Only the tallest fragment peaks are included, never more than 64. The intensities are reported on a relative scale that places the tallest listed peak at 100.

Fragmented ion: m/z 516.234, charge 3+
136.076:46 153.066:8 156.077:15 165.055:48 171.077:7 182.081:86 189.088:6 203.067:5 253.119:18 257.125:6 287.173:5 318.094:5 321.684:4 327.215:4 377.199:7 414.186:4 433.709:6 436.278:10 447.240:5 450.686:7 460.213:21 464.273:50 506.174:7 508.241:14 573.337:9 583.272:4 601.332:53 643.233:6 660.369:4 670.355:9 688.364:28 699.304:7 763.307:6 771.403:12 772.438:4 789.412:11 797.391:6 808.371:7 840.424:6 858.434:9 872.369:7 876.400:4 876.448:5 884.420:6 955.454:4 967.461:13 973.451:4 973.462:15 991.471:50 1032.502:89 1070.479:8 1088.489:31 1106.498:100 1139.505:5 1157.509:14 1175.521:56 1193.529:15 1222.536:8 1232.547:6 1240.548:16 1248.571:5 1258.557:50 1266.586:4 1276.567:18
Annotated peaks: 182.081 [y1], 253.119 [y2], 327.215 [b3], 464.273 [b4], 601.332 [b5], 688.364 [b6], 789.412 [b7], 876.448 [b8], 991.471 [b9], 1106.498 [b10], 1193.529 [b11], 670.355 [b6-H2O], 771.403 [b7-H2O], 858.434 [b8-H2O], 973.462 [b9-H2O], 1088.489 [b10-H2O], 1175.521 [b11-H2O], 1276.567 [b12-H2O], 436.278 [a4], 573.337 [a5], 660.369 [a6], 171.077 [internal-ST-H2O], 189.088 [internal-ST], 203.067 [internal-SD], 318.094 [internal-SDD], 136.076 [imm Y]
ID: RLGHHSTSDDSTAY 0.99
Mods: none
Elemental formula: C63H95N21O25
Theoretical neutral mass: 1545.6808 Da
Cleavages seen: 11 of 13
Organism: Caenorhabditis elegans
Measured neutral mass: 1545.680 Da
Residues the ladder does not order: R1-G3

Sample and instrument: The sample analysed here came from Caenorhabditis elegans. The sample: strain: syp-4::ha(ie29); gfp::cosa-1(meIs8); genotype: HA-tagged SYP-4, GFP-tagged COSA-1; material: meiotic nuclei from germline; time: young adult (48 hours after L1); medium: peptone-enriched nematode growth medium with E. coli OP50; treatment: bait: anti-HA antibody (SYP-4::HA); extract: anti-HA immunoprecipitation, in-gel digestion. The proteins had been digested by chymotrypsin.